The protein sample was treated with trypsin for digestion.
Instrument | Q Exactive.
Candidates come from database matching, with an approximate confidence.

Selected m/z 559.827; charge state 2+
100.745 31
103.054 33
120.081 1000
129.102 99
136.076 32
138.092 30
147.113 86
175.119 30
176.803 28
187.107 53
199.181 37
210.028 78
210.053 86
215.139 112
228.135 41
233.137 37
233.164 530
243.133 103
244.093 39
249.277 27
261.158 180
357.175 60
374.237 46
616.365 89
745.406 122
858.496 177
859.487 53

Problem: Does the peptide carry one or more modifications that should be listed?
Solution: No modifications to list.

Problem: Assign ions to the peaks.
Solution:
147.113	y_1 +K
858.496	y_7
261.158	b_2 +FL
374.237	b_3 +I
616.365	b_5 +EL
745.406	b_6 +E
129.102	y_1-H2O
243.133	y_4-H2O++
233.164	a_2
244.093	EN internal
357.175	LEN internal
120.081	imm(F)

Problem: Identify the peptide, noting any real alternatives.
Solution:
1) FLIELENLK (confidence 0.99)